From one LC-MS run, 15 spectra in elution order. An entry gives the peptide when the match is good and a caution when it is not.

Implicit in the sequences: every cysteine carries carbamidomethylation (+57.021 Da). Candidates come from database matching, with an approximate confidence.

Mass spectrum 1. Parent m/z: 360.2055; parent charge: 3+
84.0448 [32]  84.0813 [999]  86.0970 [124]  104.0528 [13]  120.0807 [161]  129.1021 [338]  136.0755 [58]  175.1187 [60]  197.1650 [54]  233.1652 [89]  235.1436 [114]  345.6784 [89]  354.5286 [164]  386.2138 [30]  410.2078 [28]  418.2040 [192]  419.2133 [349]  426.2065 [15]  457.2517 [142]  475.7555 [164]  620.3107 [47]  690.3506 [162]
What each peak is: immonium K-17 at 84.0813 | y7(2+) at 419.2133 | y3 at 418.2040 | precursor-17(3+) at 354.5286 | y8(2+) at 475.7555 | y6 at 690.3506 | immonium F at 120.0807 | immonium L/I at 86.0970 | y6(2+) at 345.6784 | y1 at 175.1187 | immonium E-18 at 84.0448 | y7-18(2+) at 410.2078
Peptide call: KLFGSKNER - 99%
Mods: none | Formula: C47H79N15O14 | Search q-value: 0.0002 | Precursor neutral mass: 1077.595 Da | Order taken from the database: G4-K6, N7-E8

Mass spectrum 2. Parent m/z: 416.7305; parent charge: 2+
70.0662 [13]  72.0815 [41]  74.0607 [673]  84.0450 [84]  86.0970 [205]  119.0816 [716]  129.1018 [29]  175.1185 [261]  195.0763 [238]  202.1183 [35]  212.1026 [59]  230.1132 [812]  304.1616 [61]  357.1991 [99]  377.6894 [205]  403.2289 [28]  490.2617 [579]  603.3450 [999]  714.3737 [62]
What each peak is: y5 at 603.3450 | b2 at 230.1132 | a1 at 74.0607 | y4 at 490.2617 | y1 at 175.1185 | immonium L/I at 86.0970 | y6-18(2+) at 357.1991 | immonium E-18 at 84.0450 | y6-17 at 714.3737 | y2 at 304.1616 | b2-18 at 212.1026 | immonium V at 72.0815 | a2 at 202.1183 | y3 at 403.2289
Peptide call: TQISVER - 95%
Mods: none | Formula: C34H61N11O13 | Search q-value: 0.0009 | Precursor neutral mass: 831.446 Da | Order taken from the database: T1-Q2

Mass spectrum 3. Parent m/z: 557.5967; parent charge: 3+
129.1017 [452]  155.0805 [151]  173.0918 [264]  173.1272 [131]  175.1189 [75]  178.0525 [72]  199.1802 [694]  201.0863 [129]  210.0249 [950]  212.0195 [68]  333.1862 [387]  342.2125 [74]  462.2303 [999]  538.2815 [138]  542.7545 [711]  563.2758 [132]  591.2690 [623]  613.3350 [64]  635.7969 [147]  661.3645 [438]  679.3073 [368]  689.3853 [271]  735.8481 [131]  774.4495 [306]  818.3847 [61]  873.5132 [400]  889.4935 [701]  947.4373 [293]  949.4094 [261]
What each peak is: y4 at 462.2303 | y9(2+) at 542.7545 | y5 at 591.2690 | y3 at 333.1862 | y11(2+) at 679.3073 | y8 at 947.4373 | a2 at 173.0918 | b8-18 at 949.4094 | y10(2+) at 635.7969 | y12(2+) at 735.8481 | b2 at 201.0863 | y1 at 175.1189 | y7 at 818.3847
Peptide call: EALSWHENLEETGR - 99%
Mods: none | Formula: C71H107N21O26 | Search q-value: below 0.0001 | Precursor neutral mass: 1669.768 Da | Order taken from the database: E1-A2, N8-L9, T12-G13

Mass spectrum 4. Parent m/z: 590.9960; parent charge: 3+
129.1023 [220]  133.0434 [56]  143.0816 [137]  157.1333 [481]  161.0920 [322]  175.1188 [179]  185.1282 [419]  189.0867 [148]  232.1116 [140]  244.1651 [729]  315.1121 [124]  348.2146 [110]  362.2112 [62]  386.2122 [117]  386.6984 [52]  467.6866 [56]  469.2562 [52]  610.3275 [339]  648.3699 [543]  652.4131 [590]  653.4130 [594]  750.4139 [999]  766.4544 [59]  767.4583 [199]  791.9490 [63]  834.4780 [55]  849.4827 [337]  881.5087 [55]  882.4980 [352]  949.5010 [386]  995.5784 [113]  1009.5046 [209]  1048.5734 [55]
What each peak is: y2 at 244.1651 | y6 at 648.3699 | y9 at 949.5010 | b6 at 610.3275 | a2 at 161.0920 | y1-18 at 129.1023 | b2 at 189.0867 | y15(2+) at 791.9490 | b7(2+) at 362.2112 | y10 at 1048.5734 | y8 at 834.4780 | b9(2+) at 469.2562
Peptide call: STGKVHLVDSVGVFTPK - 90%
Mods: none | Formula: C80H131N21O24 | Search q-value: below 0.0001 | Precursor neutral mass: 1769.966 Da | Order taken from the database: S1-T2, G3-H6, S10-V11, G12-T15, P16-K17

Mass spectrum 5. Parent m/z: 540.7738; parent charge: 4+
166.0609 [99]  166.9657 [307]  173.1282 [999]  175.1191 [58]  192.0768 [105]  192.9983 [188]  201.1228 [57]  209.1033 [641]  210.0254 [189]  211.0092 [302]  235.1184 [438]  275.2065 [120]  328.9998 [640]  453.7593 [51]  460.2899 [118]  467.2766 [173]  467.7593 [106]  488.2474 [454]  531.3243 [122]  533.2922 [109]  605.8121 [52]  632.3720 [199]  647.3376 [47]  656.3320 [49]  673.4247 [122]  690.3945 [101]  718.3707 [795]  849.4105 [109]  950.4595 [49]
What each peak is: y6 at 718.3707 | b2 at 209.1033 | y2 at 275.2065 | y4 at 533.2922 | y7 at 849.4105 | b9(2+) at 467.7593 | b11(2+) at 605.8121 | y8 at 950.4595 | b12(2+) at 656.3320 | b12-18(2+) at 647.3376
Peptide call: AHAGKLENIFETMGQEEKK - 90%
Mods: none | Formula: C93H150N26O31S | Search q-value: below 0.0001 | Precursor neutral mass: 2159.066 Da | Order taken from the database: A1-H2, A3-I9, F10-E11, G14-Q15

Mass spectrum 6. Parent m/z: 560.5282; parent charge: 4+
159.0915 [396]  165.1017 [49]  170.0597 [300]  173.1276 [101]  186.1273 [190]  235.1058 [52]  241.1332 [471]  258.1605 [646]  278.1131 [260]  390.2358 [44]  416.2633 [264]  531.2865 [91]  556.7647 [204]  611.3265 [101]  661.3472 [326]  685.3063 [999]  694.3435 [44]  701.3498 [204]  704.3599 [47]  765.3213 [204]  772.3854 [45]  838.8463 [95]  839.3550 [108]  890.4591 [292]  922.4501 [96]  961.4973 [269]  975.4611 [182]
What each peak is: y6 at 661.3472 | y8 at 890.4591 | y9 at 961.4973 | b6 at 701.3498 | y11(2+) at 611.3265 | y13(2+) at 704.3599 | y7-17 at 772.3854 | y3 at 390.2358
Peptide call: LTDKNEMADFLATQGVDKDK - 90%
Mods: none | Formula: C95H155N25O35S | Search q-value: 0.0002 | Precursor neutral mass: 2238.084 Da | Order taken from the database: L1-E6, A8-D9, F10-L11, T13-Q14, G15-D17, K18-K20

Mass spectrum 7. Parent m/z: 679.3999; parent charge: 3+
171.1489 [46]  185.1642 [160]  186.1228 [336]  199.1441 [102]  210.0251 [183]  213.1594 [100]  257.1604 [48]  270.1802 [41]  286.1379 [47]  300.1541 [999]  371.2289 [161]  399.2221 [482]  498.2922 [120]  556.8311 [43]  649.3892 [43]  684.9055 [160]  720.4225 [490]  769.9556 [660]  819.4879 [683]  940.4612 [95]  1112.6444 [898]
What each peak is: b3 at 300.1541 | y10 at 1112.6444 | y16(2+) at 819.4879 | y15(2+) at 769.9556 | y14(2+) at 720.4225 | b4 at 399.2221 | int GK at 186.1228 | a4 at 371.2289 | int LV-28 at 185.1642 | y13(2+) at 684.9055 | b5 at 498.2922 | int VV at 199.1441 | int LV at 213.1594 | int AGK at 257.1604 | int VV-28 at 171.1489 | y12(2+) at 649.3892 | y10(2+) at 556.8311 | int VVA at 270.1802
Peptide call: ADLVVVAAGKPGLVKGEWVK - 90%
Mods: none | Formula: C95H158N24O25 | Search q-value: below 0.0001 | Precursor neutral mass: 2035.178 Da | Order taken from the database: A1-L3, G9-K10, P11-K20

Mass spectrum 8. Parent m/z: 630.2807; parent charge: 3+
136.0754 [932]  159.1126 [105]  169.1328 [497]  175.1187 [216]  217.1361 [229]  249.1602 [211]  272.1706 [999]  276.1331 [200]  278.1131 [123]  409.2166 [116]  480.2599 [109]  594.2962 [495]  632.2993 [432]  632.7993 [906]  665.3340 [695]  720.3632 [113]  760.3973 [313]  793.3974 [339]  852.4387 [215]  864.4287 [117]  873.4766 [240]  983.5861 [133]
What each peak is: y6 at 665.3340 | y5 at 594.2962 | y7 at 793.3974 | a2 at 217.1361 | y1 at 175.1187 | y8 at 864.4287 | y3 at 409.2166 | y4 at 480.2599
Peptide call: LMGTFAEDCAQANAFSR - 90%
Mods: only the fixed ones | Formula: C79H121N23O27S2 | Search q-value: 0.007 | Precursor neutral mass: 1887.820 Da | Order taken from the database: L1-C9, F15-S16

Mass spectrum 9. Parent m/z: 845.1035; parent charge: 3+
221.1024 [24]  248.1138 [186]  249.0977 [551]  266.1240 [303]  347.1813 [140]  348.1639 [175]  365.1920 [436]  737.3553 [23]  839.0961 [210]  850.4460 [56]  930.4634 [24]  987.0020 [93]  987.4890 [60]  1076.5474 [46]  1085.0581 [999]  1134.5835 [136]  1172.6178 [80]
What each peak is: y20(2+) at 1085.0581 | b2-17 at 249.0977 | b3 at 365.1920 | b2 at 266.1240 | precursor-18(3+) at 839.0961 | b2-18 at 248.1138 | b3-17 at 348.1639 | b3-18 at 347.1813 | y21(2+) at 1134.5835 | y18(2+) at 987.0020 | y11 at 1172.6178 | y8 at 850.4460 | y20-17(2+) at 1076.5474 | y17(2+) at 930.4634 | y7 at 737.3553
Peptide call: QHVPVLVNEDMVGHKLGEFAGTR - 90%
Mods: none | Formula: C111H177N33O33S | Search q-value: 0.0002 | Precursor neutral mass: 2532.289 Da | Order taken from the database: Q1-H2, P4-V5, V7-V12, G13-K15, G17-R23

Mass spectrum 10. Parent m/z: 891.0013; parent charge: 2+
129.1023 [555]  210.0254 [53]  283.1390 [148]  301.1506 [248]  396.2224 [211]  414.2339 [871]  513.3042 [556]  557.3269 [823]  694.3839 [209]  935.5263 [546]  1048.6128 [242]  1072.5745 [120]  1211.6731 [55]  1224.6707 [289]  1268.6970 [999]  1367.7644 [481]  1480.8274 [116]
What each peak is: y12 at 1268.6970 | b4 at 414.2339 | y5 at 557.3269 | b5 at 513.3042 | y1-18 at 129.1023 | y9 at 935.5263 | y13 at 1367.7644 | b12 at 1224.6707 | b3 at 301.1506 | y10 at 1048.6128 | b4-18 at 396.2224 | y6 at 694.3839 | b3-18 at 283.1390 | y11 at 1211.6731
Peptide call: DGKLVGYLGAIHPELAK - 99%
Mods: none | Formula: C82H133N21O23 | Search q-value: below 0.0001 | Precursor neutral mass: 1779.988 Da | Order taken from the database: D1-K3, G9-I11, P13-K17

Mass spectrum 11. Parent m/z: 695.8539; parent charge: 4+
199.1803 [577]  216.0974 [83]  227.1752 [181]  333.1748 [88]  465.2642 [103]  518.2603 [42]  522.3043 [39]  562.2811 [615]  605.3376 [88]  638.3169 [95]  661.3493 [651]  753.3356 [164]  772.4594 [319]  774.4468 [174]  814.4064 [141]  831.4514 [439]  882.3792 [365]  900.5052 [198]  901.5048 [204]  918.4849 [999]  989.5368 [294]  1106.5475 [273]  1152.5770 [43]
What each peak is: y9 at 918.4849 | y6 at 661.3493 | y5 at 562.2811 | a2 at 199.1803 | y8 at 831.4514 | y10 at 989.5368 | b2 at 227.1752 | y7 at 774.4468 | b8 at 814.4064 | y3 at 333.1748 | int SQ at 216.0974 | y11 at 1152.5770
Peptide call: IIGNATDEVKEIESQYASGLVTQGEK via the M+1 peak - 75%; else IIGTATEEVKEIESQYASGLVTQGEK - 15%
Precursor neutral mass: 2779.386 Da (M+1 peak)

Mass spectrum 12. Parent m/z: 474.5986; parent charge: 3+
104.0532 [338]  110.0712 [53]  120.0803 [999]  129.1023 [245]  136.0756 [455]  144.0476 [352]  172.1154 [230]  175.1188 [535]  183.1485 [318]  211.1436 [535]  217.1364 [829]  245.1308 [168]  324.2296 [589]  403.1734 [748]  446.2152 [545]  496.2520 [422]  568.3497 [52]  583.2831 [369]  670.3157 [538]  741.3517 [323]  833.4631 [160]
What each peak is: a2 at 217.1364 | int LPL at 324.2296 | y6 at 670.3157 | int LP at 211.1436 | y1 at 175.1188 | immonium Y at 136.0756 | y4 at 496.2520 | y5 at 583.2831 | immonium M at 104.0532 | y7 at 741.3517 | int LP-28 at 183.1485 | b2 at 245.1308 | b5 at 568.3497
Peptide call: MLPLLLASSSAYR - 99%
Mods: none | Formula: C64H108N16O18S | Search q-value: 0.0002 | Precursor neutral mass: 1420.774 Da | Order taken from the database: M1-L2, P3-L5, S10-Y12

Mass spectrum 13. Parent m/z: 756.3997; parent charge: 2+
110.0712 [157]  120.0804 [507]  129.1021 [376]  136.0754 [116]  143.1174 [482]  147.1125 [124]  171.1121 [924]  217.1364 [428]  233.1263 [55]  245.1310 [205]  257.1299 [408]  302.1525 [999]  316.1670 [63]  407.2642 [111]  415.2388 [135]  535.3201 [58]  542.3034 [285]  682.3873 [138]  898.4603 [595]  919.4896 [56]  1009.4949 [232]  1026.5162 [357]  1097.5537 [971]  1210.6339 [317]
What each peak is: b3 at 302.1525 | y10 at 1097.5537 | b2 at 171.1121 | y8 at 898.4603 | immonium F at 120.0804 | a2 at 143.1174 | int ML-28 at 217.1364 | y1-18 at 129.1021 | y9 at 1026.5162 | y11 at 1210.6339 | y9-17 at 1009.4949 | int ML at 245.1310 | y6 at 682.3873 | b4 at 415.2388 | y1 at 147.1125 | y3 at 407.2642 | int MLA at 316.1670 | y5 at 535.3201
Peptide call: AVMLAQSEFGAFLK - 99%
Mods: none | Formula: C70H110N16O19S | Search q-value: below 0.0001 | Precursor neutral mass: 1510.785 Da | Order taken from the database: A1-V2, S7-E8, G10-A11, F12-L13

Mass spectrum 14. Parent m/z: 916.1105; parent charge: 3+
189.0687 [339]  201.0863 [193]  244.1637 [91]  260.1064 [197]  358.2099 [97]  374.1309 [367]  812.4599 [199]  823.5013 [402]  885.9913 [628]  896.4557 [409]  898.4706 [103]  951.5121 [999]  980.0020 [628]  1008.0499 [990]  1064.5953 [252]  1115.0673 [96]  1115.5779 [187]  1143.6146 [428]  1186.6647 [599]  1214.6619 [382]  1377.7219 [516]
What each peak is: y18(2+) at 980.0020 | y13 at 1377.7219 | y11 at 1143.6146 | y12 at 1214.6619 | b2 at 189.0687 | b3 at 260.1064 | y21(2+) 13C at 1115.5779 | y17(2+) at 898.4706 | y3 at 358.2099 | y21(2+) at 1115.0673 | y2 at 244.1637
Peptide call: GMAEEGNVYTGFLYAGLMIDKAGNPK - 90%
Mods: none | Formula: C122H188N30O38S2 | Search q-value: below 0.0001 | Precursor neutral mass: 2745.310 Da | Order taken from the database: G1-M2, G6-V8, T10-L13, G16-G23, P25-K26

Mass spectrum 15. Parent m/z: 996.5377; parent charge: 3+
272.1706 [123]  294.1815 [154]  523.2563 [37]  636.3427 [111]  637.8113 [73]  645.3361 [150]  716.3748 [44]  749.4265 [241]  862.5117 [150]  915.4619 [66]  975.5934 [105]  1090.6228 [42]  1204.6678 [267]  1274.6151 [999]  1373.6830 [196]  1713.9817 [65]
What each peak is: y11 at 1274.6151 | b12 at 1204.6678 | b7 at 749.4265 | y12 at 1373.6830 | b8 at 862.5117 | y5 at 645.3361 | y2 at 272.1706 | b6 at 636.3427 | b9 at 975.5934 | y11(2+) at 637.8113 | y8 at 915.4619 | b17 at 1713.9817 | y6 at 716.3748 | b10 at 1090.6228 | b5 at 523.2563
Peptide call: HSGLQILLLDGGPLTVVPFDAQAPFEPR - 90%
Mods: none | Formula: C138H215N35O39 | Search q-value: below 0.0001 | Precursor neutral mass: 2986.591 Da | Order taken from the database: H1-Q5, P13-V16, P18-D20, A21-Q22, P24-E26, P27-R28

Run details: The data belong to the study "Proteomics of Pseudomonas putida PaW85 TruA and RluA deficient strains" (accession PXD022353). The sample comes from Pseudomonas putida KT2440. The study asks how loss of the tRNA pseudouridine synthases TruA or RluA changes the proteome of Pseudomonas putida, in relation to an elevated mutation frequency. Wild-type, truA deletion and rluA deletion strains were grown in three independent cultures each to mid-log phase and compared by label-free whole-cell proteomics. Conditions of this sample: strain: PaW85 (KT2440 isogenic); material: whole cells; genotype: wild type; medium: M9 glucose + casamino acids; time: mid-log phase. The sample was digested using trypsin. Instrument of acquisition: LTQ Orbitrap XL.